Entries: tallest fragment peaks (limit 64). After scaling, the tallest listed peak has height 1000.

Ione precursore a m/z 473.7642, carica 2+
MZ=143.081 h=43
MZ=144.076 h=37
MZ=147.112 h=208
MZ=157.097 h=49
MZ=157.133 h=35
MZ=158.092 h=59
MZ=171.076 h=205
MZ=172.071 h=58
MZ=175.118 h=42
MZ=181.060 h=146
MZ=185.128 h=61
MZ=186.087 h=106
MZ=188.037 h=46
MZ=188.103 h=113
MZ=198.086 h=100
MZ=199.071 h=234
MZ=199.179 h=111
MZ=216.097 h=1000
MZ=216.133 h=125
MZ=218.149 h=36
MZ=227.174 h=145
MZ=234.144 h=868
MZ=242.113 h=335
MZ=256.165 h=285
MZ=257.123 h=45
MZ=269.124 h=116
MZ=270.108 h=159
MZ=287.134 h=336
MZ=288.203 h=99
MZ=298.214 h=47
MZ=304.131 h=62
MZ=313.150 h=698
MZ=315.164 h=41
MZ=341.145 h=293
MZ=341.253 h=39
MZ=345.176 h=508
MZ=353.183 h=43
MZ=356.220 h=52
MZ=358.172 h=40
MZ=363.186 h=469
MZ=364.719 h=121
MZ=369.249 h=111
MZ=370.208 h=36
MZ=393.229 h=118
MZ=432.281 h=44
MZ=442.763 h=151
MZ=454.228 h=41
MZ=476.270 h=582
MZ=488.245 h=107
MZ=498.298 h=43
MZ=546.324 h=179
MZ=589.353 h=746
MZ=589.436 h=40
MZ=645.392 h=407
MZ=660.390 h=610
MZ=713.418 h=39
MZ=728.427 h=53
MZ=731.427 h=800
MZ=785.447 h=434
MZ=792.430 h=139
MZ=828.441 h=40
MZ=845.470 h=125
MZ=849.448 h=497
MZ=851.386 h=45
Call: TNAALIESK
P(correct): 0.99
Theoretical neutral mass: 945.5131 Da | Share of listed intensity explained: 67% | Neutral mass: 945.514 Da
Explained peaks: b2 (216.097) | y2 (234.144) | y7 (731.427) | y5 (589.353) | y6 (660.390) | y4 (476.270) | y3-H2O (345.176) | y3 (363.186) | b3 (287.134) | b4-NH3 (341.145) | int. AAL (256.165) | b2-NH3 (199.071) | y1 (147.112) | b3-NH3 (270.108) | int. LI (227.174) | y2-H2O (216.133) | y8 (845.470) | b3-H2O (269.124) | a2 (188.103) | int. LI-CO (199.179) | int. AALI (369.249) | int. NA (186.087) | b2-H2O (198.086) | int. AL (185.128) | int. NA-CO (158.092) | int. LIE (356.220) | int. ALI (298.214) | int. NAA (257.123) | int. AA (143.081) | b5-NH3 (454.228) | b4 (358.172) | y8-NH3 (828.441) | y7-H2O (713.418) | int. NAAL (370.208) | int. AL-CO (157.133)
Apparently also in the isolation window: VGM(+15.99)VNTLAK/2 at m/z 474.76, with b2 (157.097) | y2 (218.149) | b3 (304.131) | y4 (432.281) | y5 (546.324) | y6 (645.392) | y7 (792.430) | y8 (849.448)

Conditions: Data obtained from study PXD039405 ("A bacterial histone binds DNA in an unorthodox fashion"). Experimental condition: organism: Bdellovibrio bacteriovorus; material: cells; extract: whole cell extract; method: Q Exactive, HCD, 120 min gradient. Protein cleavage by trypsin. Peptide fragmentation: HCD.